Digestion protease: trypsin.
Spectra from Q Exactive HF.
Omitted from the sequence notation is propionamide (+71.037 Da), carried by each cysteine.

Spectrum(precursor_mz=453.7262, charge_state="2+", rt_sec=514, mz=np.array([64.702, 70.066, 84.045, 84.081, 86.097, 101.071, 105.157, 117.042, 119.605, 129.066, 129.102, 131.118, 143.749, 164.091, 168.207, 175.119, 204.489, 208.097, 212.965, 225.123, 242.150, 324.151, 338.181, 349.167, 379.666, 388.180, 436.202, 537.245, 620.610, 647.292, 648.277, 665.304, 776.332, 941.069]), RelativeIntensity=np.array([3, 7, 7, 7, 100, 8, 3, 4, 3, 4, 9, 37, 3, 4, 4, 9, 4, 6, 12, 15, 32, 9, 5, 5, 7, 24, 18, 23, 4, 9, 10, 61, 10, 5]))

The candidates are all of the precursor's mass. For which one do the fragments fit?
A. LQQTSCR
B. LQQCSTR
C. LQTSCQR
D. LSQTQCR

Chosen: A (LQQTSCR).

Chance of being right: 0.99
Identified fragments: y1 = 175.119 | y2 = 349.167 | y3 = 436.202 | y4 = 537.245 | y5 = 665.304 | b2 = 242.150 | y5-H2O = 647.292 | y5-NH3 = 648.277 | y5-H2O++ = 324.151 | y6-NH3 = 776.332 | y6-H2O++ = 388.180 | b2-NH3 = 225.123 | immonium Q-NH3 = 84.045 | immonium L/I = 86.097 | immonium Q = 101.071